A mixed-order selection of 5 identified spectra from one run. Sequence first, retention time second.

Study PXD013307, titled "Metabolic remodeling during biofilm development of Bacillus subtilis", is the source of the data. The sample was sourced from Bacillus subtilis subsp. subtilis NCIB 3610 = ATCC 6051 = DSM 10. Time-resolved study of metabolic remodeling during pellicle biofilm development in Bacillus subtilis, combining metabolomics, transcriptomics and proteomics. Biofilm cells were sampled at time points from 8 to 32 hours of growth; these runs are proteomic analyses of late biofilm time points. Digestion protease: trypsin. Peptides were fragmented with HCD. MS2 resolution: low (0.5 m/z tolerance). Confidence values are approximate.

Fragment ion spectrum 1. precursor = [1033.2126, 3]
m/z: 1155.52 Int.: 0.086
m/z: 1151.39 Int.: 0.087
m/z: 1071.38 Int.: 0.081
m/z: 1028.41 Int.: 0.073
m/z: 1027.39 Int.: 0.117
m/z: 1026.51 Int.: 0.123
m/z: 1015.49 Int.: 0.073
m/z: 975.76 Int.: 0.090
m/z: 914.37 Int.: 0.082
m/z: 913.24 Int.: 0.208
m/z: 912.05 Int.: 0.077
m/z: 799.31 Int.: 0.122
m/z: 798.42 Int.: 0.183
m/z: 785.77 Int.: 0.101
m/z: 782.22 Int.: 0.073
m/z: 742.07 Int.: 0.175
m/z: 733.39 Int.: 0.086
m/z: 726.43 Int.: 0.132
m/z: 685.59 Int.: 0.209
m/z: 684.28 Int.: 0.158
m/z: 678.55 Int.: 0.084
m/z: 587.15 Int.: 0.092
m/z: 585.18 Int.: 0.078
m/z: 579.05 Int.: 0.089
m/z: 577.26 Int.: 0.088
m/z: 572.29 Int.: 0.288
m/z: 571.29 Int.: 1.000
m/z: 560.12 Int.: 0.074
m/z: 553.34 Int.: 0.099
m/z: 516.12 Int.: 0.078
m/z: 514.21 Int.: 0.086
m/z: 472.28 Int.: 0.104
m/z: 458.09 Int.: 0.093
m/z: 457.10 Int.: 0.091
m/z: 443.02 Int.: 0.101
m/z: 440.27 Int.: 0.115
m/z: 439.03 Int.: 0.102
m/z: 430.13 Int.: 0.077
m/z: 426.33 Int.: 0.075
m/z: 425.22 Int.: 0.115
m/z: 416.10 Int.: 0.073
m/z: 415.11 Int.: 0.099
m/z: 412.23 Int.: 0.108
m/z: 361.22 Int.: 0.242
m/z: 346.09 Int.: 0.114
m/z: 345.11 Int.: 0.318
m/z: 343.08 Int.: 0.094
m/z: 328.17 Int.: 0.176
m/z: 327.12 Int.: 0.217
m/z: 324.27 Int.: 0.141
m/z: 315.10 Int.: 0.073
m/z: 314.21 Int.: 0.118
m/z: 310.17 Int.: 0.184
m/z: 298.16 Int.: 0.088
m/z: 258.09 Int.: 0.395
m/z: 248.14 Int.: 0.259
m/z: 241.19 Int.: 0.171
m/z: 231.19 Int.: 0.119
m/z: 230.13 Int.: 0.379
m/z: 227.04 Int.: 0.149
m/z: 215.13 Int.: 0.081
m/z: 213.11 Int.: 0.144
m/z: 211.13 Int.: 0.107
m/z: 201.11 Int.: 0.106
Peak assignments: {"248.14": "y2", "361.22": "y3", "571.29": "y5", "798.42": "y7", "1026.51": "y9", "1155.52": "y10", "742.07": "y13²⁺", "975.76": "y18²⁺", "258.09": "b2", "345.11": "b3", "458.09": "b4", "553.34": "y5-H2O", "327.12": "b3-H2O", "230.13": "a2", "430.13": "a4", "577.26": "a5", "572.29": "y5 13C", "799.31": "y7 13C"}
Top candidate: WASLFTTLVEHTAASPETELDNIPILTK
Probability correct: 0.99
Alternative assignments: none
RT: 67.1 min

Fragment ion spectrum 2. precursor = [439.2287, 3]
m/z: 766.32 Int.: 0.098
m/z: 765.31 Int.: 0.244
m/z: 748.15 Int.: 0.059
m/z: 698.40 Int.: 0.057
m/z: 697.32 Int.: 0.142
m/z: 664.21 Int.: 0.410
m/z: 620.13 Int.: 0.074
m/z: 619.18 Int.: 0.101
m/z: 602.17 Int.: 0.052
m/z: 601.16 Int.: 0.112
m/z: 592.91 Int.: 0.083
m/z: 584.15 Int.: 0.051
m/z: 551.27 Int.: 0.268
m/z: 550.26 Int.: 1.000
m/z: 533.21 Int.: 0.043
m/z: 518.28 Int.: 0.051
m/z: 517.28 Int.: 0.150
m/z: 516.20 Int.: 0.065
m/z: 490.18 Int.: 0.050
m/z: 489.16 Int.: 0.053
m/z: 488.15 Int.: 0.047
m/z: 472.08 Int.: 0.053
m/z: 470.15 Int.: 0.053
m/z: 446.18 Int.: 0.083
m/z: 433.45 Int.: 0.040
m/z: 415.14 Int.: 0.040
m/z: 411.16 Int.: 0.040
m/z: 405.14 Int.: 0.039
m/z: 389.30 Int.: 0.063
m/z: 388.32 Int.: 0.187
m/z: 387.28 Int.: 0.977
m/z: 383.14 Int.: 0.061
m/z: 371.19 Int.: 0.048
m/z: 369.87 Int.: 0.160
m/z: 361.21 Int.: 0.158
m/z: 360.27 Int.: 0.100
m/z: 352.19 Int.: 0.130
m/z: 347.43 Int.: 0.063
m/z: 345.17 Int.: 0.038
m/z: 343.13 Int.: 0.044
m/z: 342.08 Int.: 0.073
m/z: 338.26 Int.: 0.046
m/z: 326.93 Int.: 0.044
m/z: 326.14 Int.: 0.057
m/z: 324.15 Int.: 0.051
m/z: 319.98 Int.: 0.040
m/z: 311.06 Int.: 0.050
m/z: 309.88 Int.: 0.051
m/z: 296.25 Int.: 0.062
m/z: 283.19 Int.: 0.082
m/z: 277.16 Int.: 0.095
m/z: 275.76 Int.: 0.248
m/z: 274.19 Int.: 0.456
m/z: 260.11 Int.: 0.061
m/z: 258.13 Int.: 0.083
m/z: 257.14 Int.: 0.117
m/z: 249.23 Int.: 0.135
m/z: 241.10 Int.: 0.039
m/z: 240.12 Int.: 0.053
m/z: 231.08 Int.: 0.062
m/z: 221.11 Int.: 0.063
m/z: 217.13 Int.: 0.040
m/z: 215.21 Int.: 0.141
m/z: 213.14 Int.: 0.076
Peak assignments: {"274.19": "y2", "387.28": "y3", "550.26": "y4", "275.76": "y4²⁺", "697.32": "y5", "592.91": "y9²⁺", "260.11": "b2", "619.18": "b5", "257.14": "y2-NH3", "361.21": "a3", "388.32": "y3 13C", "551.27": "y4 13C", "698.40": "y5 13C"}
Top candidate: MKEETFYLVR
Probability correct: 0.99
Alternative assignments: none
RT: 35.6 min

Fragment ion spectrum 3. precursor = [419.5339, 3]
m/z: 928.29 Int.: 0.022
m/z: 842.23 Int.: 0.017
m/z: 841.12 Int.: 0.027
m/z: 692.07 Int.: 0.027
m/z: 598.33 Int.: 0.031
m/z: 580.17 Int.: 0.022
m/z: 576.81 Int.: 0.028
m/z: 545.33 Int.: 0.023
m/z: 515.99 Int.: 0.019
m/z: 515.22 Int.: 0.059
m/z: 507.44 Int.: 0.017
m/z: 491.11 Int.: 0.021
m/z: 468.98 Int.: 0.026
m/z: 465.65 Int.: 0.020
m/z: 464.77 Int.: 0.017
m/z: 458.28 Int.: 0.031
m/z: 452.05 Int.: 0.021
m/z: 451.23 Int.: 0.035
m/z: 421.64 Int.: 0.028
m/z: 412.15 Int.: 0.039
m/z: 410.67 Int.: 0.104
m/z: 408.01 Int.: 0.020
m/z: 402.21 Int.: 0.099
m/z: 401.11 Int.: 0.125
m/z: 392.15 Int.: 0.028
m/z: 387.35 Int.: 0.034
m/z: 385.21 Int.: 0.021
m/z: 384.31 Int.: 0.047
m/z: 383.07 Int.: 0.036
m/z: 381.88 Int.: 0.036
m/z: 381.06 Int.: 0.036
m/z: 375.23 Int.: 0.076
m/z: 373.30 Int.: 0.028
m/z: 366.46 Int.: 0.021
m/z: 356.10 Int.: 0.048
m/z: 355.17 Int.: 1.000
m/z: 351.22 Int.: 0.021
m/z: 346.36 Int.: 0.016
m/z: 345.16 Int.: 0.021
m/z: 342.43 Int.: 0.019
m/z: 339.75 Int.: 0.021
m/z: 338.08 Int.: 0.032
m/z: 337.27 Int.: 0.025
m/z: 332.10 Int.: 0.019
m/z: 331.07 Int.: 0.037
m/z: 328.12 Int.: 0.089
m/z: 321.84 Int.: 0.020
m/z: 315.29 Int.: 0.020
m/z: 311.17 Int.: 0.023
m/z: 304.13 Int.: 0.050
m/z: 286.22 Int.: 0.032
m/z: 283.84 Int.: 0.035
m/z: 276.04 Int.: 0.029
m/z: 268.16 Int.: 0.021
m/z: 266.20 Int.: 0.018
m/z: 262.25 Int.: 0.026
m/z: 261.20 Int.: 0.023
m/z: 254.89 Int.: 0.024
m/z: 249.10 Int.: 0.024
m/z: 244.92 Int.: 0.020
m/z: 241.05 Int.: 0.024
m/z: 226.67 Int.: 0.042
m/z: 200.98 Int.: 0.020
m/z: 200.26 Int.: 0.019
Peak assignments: {"598.33": "y5", "928.29": "y8", "515.22": "y9²⁺", "311.17": "b3-H2O", "355.17": "y6-NH3²⁺ or y6-H2O²⁺"}
Top candidate: NITSDQEQGHK
Probability correct: 0.95
Alternative assignments: none
RT: 14.4 min

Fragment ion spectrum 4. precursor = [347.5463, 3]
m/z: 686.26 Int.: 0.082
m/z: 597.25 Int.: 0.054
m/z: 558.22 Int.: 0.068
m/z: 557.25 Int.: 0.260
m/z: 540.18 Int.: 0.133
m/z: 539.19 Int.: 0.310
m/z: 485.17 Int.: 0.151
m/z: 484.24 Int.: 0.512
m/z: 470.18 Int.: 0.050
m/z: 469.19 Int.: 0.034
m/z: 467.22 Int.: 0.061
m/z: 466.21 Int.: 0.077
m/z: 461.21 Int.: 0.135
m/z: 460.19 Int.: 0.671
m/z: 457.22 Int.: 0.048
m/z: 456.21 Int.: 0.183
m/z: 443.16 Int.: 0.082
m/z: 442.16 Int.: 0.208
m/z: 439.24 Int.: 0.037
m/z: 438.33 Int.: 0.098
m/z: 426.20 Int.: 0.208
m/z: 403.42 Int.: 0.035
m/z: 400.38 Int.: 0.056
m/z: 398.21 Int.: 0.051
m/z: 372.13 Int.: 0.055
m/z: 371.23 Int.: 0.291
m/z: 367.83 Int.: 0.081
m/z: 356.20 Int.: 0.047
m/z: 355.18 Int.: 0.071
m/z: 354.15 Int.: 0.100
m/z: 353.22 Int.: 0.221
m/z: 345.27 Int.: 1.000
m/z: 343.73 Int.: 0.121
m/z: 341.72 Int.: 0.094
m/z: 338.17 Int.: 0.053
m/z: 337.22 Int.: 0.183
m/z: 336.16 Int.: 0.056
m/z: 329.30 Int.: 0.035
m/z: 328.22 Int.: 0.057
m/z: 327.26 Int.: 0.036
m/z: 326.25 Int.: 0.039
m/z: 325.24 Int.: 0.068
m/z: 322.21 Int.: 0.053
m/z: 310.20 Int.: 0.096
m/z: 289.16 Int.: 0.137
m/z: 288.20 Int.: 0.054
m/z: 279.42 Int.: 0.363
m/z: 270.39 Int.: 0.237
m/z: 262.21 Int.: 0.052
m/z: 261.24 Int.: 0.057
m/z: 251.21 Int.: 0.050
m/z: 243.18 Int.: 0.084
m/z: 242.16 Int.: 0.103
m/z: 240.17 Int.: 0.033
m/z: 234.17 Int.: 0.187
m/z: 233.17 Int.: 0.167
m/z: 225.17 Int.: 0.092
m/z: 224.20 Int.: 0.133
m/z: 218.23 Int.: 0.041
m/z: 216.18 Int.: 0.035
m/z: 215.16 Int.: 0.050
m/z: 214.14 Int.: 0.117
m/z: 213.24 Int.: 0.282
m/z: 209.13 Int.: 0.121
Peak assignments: {"218.23": "y2", "289.16": "y3", "426.20": "y4", "539.19": "y5", "270.39": "y5²⁺", "686.26": "y6", "343.73": "y6²⁺", "400.38": "y7²⁺", "242.16": "b2", "337.22": "b3-H2O", "484.24": "b4-H2O", "367.83": "b6-H2O²⁺", "341.72": "precursor-H2O³⁺", "485.17": "b4-H2O 13C", "540.18": "y5 13C"}
Top candidate: QILFIHAAK
Probability correct: 0.99
Alternative assignments: none
RT: 34.1 min

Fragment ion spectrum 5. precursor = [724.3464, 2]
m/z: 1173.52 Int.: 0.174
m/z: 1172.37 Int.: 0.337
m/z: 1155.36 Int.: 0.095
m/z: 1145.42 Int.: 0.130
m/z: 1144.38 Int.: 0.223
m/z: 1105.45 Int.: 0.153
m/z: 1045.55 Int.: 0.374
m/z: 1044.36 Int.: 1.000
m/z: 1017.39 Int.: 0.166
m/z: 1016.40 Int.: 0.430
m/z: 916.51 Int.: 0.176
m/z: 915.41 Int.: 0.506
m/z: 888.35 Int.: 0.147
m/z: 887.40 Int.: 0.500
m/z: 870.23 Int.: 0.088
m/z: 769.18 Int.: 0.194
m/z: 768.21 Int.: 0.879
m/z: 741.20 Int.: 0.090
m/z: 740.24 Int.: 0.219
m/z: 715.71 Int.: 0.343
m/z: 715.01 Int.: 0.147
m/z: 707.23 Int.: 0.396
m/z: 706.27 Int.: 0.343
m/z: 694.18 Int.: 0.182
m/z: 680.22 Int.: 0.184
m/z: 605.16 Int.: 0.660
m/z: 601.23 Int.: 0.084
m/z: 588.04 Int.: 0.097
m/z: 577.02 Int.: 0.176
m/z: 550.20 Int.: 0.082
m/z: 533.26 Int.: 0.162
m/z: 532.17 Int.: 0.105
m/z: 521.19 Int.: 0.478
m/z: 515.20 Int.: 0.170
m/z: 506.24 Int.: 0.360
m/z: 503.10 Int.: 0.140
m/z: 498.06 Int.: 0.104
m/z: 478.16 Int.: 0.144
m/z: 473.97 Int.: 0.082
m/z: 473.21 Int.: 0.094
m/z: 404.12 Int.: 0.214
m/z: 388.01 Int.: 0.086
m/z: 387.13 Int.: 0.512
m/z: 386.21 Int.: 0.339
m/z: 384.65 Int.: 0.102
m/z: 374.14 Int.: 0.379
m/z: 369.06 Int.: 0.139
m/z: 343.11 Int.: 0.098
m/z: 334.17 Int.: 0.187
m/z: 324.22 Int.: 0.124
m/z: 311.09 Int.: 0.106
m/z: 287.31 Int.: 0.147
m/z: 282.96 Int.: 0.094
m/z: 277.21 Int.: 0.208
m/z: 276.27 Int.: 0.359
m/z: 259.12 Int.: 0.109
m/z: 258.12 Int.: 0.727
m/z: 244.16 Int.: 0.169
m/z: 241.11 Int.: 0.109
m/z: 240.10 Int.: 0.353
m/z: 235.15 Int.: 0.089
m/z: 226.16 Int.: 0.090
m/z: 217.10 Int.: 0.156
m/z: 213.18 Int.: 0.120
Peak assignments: {"276.27": "y2", "404.12": "y3", "533.26": "y4", "680.22": "y5", "506.24": "b4", "605.16": "b5", "768.21": "b6", "915.41": "b7", "1044.36": "b8", "1172.37": "b9", "515.20": "y4-H2O", "1155.36": "b9-NH3", "478.16": "a4", "769.18": "b6 13C", "916.51": "b7 13C", "1045.55": "b8 13C", "1173.52": "b9 13C"}
Top candidate: RGYEVYFEQEK
Probability correct: 0.98
Alternative assignments: none
RT: 30.1 min